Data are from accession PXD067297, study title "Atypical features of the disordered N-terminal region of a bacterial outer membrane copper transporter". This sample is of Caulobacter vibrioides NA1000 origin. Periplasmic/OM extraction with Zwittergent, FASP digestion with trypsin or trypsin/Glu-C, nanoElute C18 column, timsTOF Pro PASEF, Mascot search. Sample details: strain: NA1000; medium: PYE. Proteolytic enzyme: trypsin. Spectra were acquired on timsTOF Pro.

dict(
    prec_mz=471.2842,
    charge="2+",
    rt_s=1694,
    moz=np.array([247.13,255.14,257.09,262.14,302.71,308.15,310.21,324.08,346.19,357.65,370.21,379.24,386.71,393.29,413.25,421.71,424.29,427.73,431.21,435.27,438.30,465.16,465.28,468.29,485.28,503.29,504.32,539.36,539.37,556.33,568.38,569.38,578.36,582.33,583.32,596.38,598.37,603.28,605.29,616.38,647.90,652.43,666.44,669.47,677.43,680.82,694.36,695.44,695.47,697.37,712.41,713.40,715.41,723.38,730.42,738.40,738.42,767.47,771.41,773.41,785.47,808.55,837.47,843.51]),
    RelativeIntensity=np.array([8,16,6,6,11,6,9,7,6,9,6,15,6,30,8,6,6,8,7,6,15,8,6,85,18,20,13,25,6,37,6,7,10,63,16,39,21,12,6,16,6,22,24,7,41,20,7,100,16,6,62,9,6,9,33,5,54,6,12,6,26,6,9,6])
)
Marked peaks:
695.44 → b7
677.43 → b7-H2O
596.38 → b6
556.33 → y5
785.47 → y7
438.30 → int KPIV
578.36 → b6-H2O
247.13 → y2
465.28 → b5-H2O
346.19 → y3
767.47 → y7-H2O
Candidate sequences:
  GVTKPIVLD (prob. 0.95)
Chemical formula: C43H76N10O13; Mass error: -5.8 ppm; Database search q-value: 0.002; Protein's organism: Caulobacter vibrioides; Measured neutral mass: 940.554 Da; Specificity: one end was not made by the enzyme; Residues the ladder does not order: G1-V2, T3-K4, P5-I6, L8-D9